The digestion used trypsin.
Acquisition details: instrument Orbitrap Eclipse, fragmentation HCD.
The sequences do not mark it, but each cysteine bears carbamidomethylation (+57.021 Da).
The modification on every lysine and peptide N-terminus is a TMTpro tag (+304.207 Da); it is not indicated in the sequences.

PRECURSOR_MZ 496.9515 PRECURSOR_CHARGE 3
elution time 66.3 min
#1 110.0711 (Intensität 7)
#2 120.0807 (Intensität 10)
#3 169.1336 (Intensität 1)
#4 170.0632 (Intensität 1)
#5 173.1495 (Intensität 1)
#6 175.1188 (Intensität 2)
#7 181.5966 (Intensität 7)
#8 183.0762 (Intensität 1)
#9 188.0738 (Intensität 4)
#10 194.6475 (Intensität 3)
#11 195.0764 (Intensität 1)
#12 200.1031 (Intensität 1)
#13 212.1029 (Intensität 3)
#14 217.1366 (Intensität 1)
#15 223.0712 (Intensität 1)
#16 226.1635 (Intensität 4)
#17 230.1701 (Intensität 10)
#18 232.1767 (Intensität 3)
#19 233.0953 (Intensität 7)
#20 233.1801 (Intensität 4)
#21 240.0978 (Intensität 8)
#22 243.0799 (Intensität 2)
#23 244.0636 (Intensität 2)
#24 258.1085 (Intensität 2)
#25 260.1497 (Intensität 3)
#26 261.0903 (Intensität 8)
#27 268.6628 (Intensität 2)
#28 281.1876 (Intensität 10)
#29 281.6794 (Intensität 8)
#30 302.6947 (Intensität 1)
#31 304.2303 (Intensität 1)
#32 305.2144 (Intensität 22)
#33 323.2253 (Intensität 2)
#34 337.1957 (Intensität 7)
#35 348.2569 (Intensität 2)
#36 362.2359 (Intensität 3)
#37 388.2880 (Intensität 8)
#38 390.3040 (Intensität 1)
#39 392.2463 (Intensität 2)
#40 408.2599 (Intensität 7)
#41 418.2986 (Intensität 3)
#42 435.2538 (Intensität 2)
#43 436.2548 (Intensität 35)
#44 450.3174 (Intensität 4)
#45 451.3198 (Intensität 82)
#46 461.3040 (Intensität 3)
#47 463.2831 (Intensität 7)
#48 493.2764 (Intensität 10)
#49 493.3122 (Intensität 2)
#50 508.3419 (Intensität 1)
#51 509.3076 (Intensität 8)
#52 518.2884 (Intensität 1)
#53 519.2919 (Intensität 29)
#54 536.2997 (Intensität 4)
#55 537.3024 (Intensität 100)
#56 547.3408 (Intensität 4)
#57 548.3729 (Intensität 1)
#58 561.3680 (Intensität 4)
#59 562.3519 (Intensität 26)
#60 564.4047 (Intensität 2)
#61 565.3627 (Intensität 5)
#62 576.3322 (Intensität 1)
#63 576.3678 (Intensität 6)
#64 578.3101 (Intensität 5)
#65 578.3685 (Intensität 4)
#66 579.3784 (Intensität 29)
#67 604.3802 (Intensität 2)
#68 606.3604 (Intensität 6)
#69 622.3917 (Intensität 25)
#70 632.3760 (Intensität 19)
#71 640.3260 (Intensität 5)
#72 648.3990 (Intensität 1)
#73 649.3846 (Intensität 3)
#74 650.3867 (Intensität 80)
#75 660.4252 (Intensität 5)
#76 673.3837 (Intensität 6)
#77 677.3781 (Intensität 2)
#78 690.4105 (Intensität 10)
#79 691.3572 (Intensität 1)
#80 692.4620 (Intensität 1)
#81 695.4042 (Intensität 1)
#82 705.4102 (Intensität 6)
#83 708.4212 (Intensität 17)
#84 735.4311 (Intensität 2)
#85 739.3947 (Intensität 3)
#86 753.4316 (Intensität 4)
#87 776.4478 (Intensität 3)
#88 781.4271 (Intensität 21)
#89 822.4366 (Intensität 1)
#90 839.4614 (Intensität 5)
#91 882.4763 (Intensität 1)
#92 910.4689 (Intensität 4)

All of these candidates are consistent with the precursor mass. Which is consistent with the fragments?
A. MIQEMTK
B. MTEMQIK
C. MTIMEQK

The peptide is MTIMEQK (C).

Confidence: secure
Fragment annotation:
y1: 451.3198
y1^2: 226.1635
y2: 579.3784
y3: 708.4212
y4: 839.4614
b1: 436.2548
b2: 537.3024
b3: 650.3867
b4: 781.4271
b5: 910.4689
y2-18: 561.3680
y2-17: 562.3519
y2-17^2: 281.6794
y3-18: 690.4105
y4-17: 822.4366
b2-18: 519.2919
b3-18: 632.3760
a1: 408.2599
a2: 509.3076
a3: 622.3917
a4: 753.4316
a5: 882.4763
int. ME-28: 233.0953
int. EQ-18: 240.0978
int. ME-18: 243.0799
int. EQ: 258.1085
int. ME: 261.0903
intact tag: 305.2144